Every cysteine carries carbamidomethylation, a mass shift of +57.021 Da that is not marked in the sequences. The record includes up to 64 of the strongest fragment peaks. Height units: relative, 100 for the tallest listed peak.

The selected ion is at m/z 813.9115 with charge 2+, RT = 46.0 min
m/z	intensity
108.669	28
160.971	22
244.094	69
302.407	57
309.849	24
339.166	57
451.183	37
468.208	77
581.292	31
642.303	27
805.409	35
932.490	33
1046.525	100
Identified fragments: 932.490: y7+, 1046.525: y8+, 339.166: b3+, 468.208: b4+, 581.292: b5+, 451.183: b4-NH3+, 244.094: NE internal
Best match: (pyro)-QLNEINYEDHKLK
Chance of being right: 90%
Next best: none
Molecular formula: C72H111N19O24
Error: +2.2 ppm
Matched intensity: 68%
Bonds covered: 4 of 12
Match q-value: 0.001
Protein match: Complement factor B (CFB, P00751)
Residues: 338-350
Precursor neutral mass: 1625.808 Da

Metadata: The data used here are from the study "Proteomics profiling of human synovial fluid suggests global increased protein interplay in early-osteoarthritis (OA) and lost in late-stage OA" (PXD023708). The sample was sourced from Homo sapiens. Hyaluronidase treatment, MARS Hu7 depletion, reduction/alkylation, ethanol precipitation, trypsin digestion, 30 kDa filter and C18 cleanup, iRT spike-in; EASY-nLC 1000 nano C18 125 min gradient on Q Exactive HF-X, DIA and DDA. Experimental condition: material: synovial fluid; clinical group: knee osteoarthritis. Enzymatic digestion was performed using trypsin. Fragment spectra were generated by HCD and measured on Q Exactive HF-X.